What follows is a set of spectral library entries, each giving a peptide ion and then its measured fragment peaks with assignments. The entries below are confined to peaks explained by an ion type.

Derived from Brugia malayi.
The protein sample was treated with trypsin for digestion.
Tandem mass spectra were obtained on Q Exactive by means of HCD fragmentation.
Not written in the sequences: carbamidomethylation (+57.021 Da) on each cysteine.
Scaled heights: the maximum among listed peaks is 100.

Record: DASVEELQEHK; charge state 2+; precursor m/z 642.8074
101.071 9 immonium Q
102.055 9 immonium E
110.071 81 immonium H
129.102 22 y1-H2O+
130.086 14 y1-NH3+
147.112 18 y1+
159.076 100 a2+
159.112 60 internal SV-CO
169.060 8 b2-H2O+
187.071 67 b2+
187.107 14 internal SV
201.123 10 internal VE-CO
229.118 12 internal VE
231.097 7 internal EE-CO
240.097 5 internal QE-H2O
241.081 12 internal EE-H2O
242.149 8 internal LQ
249.097 20 internal EH-H2O
256.092 73 b3-H2O+
258.108 9 internal QE
259.092 15 internal EE
266.160 28 y2-H2O+
267.108 18 internal EH
274.103 34 b3+
284.171 38 y2+
355.160 16 b4-H2O+
371.191 5 internal ELQ
395.202 12 y3-H2O+
413.213 10 y3+
523.261 6 y4-H2O+
524.243 6 y4-NH3+
541.271 10 y4+
549.774 19 y9++
585.292 5 y10++
633.799 9 p-H2O++
654.355 16 y5+
765.386 6 y6-H2O+
783.397 24 y6+
894.428 15 y7-H2O+
912.440 51 y7+
1011.508 13 y8+
1098.539 11 y9+
How sure: confident

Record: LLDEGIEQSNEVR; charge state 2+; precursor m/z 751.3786
102.055 7 immonium E
158.092 7 y1-NH3+
175.118 51 y1+
187.071 9 internal EG
199.180 91 a2+
201.123 4 internal LD-CO
202.082 5 internal SN
217.081 10 internal DE-CO
227.065 6 internal DE-H2O
227.175 31 b2+
229.117 10 internal LD
240.097 7 internal EQ-H2O
243.133 6 internal IE
244.091 5 internal NE
245.076 32 internal DE
258.108 7 internal EQ
274.186 40 y2+
300.156 5 internal EGI
302.097 44 internal DEG
342.202 42 b3+
403.227 4 y3+
415.182 9 internal LDEG
517.271 9 y4+
528.263 5 b5+
580.777 5 y10++
604.303 21 y5+
638.291 8 y11++
714.350 6 y6-H2O+
732.363 44 y6+
742.367 6 p-H2O++
742.863 8 p-NH3++
861.403 100 y7+
974.485 21 y8+
1031.507 53 y9+
1142.529 7 y10-H2O+
1160.545 26 y10+
1275.574 54 y11+
1327.636 6 b12+
How sure: confident

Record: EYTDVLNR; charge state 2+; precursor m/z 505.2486
102.055 12 a1+
112.087 11 immonium R-NH3
136.075 100 immonium Y
158.091 12 y1-NH3+
175.118 46 y1+
185.164 10 internal VL-CO
187.107 11 internal DV-CO
189.086 10 internal TD-CO
199.070 5 internal TD-H2O
213.158 8 internal VL
215.102 6 internal DV
217.081 23 internal TD
228.133 7 internal LN
265.117 52 a2+
272.134 30 y2-NH3+
275.101 17 b2-H2O+
289.160 30 y2+
293.111 6 b2+
316.148 7 internal TDV
376.148 11 b3-H2O+
385.217 9 y3-NH3+
402.243 67 y3+
484.285 3 y4-NH3+
491.174 14 b4-H2O+
501.311 61 y4+
599.312 4 y5-NH3+
616.337 39 y5+
717.384 46 y6+
How sure: fairly confident

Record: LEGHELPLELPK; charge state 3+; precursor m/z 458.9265
102.055 15 immonium E
110.071 100 immonium H
129.102 28 y1-H2O+
130.086 21 y1-NH3+
147.113 29 y1+
215.139 26 a2+
226.155 10 y2-H2O+
243.133 9 b2+
244.165 42 y2+
306.119 14 internal EGH-H2O
324.129 21 internal EGH
340.186 18 internal ELP
348.717 9 y6++
357.249 5 y3+
409.218 9 a4+
437.213 10 b4+
453.172 9 internal EGHE
453.270 10 internal ELPL
486.292 5 y4+
538.261 5 a5+
548.245 7 b5-H2O+
566.256 18 b5+
599.376 5 y5+
622.336 5 y11-H2O++
631.341 6 y11++
679.340 8 b6+
696.427 16 y6+
How sure: confident